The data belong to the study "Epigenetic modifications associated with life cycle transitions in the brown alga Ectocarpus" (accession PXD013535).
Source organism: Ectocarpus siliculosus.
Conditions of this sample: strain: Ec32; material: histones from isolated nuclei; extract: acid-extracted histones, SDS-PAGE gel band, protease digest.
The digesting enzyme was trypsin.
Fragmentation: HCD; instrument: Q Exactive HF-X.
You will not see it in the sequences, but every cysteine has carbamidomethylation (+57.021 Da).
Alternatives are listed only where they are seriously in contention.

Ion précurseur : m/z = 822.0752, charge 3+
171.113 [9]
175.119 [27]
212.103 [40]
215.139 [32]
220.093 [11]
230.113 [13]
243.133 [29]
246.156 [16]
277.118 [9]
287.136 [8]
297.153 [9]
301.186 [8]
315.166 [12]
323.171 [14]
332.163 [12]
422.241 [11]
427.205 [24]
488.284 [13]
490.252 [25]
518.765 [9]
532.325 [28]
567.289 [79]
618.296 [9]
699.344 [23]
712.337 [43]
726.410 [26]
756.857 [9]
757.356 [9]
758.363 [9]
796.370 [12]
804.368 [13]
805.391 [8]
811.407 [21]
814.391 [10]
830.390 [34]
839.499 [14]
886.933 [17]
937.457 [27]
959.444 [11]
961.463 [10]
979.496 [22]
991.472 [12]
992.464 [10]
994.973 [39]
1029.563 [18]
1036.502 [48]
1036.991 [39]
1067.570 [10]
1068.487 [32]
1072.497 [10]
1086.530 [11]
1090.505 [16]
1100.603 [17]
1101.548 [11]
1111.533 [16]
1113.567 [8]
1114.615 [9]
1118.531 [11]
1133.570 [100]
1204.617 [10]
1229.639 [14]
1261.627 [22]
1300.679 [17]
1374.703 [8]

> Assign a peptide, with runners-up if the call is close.
LETGQGEVFELGAPGPAVGLDHDR
Match confidence: confident, 99%

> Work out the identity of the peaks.
171.113 is internal LG; 175.119 is y1; 215.139 is a2; 243.133 is b2; 277.118 is internal FE; 287.136 is internal TGQ; 323.171 is internal APGP; 422.241 is internal PGPAV; 427.205 is y3; 490.252 is y9^2+; 518.765 is y10^2+; 567.289 is y11^2+; 712.337 is y6; 811.407 is y7; 814.391 is b8; 961.463 is b9; 979.496 is y9; 1072.497 is b10-18; 1090.505 is b10; 1133.570 is y11; 1204.617 is y12; 1261.627 is y13; 1374.703 is y14

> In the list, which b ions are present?
b2, b8, b9 and b10.